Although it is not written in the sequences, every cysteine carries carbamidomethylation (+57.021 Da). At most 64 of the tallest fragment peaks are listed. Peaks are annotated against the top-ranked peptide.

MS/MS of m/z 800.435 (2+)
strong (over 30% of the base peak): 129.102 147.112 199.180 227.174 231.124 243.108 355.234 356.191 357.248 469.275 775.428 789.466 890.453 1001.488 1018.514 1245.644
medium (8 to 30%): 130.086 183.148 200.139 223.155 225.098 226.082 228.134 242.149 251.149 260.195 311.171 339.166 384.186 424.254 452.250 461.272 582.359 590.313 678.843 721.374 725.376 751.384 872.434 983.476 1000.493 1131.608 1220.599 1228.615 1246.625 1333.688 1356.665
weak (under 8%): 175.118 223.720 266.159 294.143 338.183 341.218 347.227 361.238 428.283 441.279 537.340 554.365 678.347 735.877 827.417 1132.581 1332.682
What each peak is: 199.180 is a2, 890.453 is y8, 1001.488 is y9-17, 243.108 is internal-QN, 775.428 is y7, 469.275 is b4, 147.112 is y1, 227.174 is b2, 356.191 is internal-IQN, 1018.514 is y9, 355.234 is b3, 129.102 is y1-18, 1245.644 is y11, 130.086 is y1-17, 1131.608 is y10, 678.843 is y12-17^2, 242.149 is internal-IQ, 1000.493 is y9-18, 590.313 is y5, 260.195 is y2, 582.359 is b5, 461.272 is y4, 1228.615 is y11-17, 452.250 is b4-17, 1356.665 is y12-17, 228.134 is internal-NI, 200.139 is internal-NI-28, 678.347 is y12-18^2, 347.227 is y3, 441.279 is a4, 554.365 is a5
Best candidate: LIQNIQN[+0.9840]GKENSIK
Match confidence: 99%
Intensity explained: 69% | Organism: Mus musculus | Measured neutral mass: 1598.855 Da | Stretches of unproven order: G8-K9

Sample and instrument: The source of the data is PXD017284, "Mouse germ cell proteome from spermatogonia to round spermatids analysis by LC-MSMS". The sample under study is from Mus musculus. Experimental condition: material: male germ cells; fraction: fraction 2. Enzymatic digestion was performed using trypsin. Fragmentation was carried out by HCD, with Q Exactive HF as the instrument.